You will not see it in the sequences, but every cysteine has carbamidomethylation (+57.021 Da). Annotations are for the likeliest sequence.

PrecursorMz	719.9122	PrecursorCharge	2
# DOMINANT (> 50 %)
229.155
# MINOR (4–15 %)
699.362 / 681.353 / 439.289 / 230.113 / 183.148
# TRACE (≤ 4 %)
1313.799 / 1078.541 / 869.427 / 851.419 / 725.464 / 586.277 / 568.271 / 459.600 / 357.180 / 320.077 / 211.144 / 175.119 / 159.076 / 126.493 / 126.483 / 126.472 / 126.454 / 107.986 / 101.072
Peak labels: 229.16: y2 +PL, 439.29: y4 +PL, 159.08: b2 +SA, 230.11: b3 +A, 586.28: b6 +LDQ, 699.36: b7 +L, 211.14: y2-H2O, 568.27: b6-H2O, 681.35: b7-H2O, 869.43: b9-H2O, 101.07: imm(Q)
Leading candidate: SAALDQLSTLPLPL
Posterior probability: 90%
Modifications: none; Molecular formula: C65H111N15O21; Monoisotopic mass: 1437.8079 Da; Share of listed intensity explained: 84%; Cleavages seen: 6 of 13; Organism: Sordaria macrospora; Neutral mass: 1437.810 Da; Residues whose order the peaks leave open: S1-A2, L4-Q6, S8-L10, P11-L12, P13-L14

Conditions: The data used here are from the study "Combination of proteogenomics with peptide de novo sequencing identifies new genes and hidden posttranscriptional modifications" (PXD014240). Sample species: Sordaria macrospora. Sample details: strain: R19027 (wild type); genotype: wild type; genome: PRJNA391581; material: mycelium; time: 7 days; medium: BMM liquid medium; method: trypsin digestion, pH 8. The digestion used trypsin.